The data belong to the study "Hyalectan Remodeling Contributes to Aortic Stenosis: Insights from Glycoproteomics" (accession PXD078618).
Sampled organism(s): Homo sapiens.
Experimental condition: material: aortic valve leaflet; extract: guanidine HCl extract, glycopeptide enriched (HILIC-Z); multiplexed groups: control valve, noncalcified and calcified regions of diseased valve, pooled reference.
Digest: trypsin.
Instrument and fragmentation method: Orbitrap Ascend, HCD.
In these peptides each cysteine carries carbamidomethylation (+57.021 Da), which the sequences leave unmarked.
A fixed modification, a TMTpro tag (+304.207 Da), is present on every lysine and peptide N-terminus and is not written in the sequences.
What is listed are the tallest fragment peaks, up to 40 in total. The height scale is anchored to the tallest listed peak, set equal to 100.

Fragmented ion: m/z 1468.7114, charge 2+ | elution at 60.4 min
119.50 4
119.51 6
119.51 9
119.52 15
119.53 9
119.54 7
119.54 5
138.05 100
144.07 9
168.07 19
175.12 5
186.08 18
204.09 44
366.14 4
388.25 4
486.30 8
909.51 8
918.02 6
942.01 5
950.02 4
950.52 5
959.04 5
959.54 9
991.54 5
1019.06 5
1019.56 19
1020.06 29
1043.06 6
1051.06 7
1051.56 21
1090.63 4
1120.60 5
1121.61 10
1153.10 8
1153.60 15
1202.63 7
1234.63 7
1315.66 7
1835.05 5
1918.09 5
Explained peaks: no ion series assigned
Top hit: unknown